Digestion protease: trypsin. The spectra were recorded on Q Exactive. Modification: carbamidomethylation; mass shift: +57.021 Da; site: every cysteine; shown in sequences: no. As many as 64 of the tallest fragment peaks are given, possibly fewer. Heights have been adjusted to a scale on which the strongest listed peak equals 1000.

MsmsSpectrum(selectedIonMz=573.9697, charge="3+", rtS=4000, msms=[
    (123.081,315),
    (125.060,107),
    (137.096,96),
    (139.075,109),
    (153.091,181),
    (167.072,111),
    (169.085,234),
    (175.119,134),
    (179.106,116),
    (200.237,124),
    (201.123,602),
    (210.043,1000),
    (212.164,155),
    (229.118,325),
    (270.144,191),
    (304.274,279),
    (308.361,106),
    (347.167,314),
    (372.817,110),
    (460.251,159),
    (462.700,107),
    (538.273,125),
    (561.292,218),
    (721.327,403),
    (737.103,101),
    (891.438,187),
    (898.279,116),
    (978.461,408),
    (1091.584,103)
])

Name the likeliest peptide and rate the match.
DLISSLISGLCTIGDR
Reliability: 0.99
Not ruled out: -

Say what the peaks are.
m/z 175.119: y1
m/z 201.123: a2
m/z 229.118: b2
m/z 347.167: y3
m/z 460.251: y4
m/z 561.292: y5
m/z 721.327: y6
m/z 891.438: y8
m/z 978.461: y9

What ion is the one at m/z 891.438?
m/z 891.438 is labelled y8, which refers to the last 8 residues (GLCTIGDR), charge 1+.

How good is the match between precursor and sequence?
Theoretical m/z 573.9697; mass error 0.0 ppm.

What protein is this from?
ATP citrate synthase (TGGT1_223840, S7UW82), residues 1094 to 1109.

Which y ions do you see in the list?
y1, y3, y4, y5, y6, y8 and y9.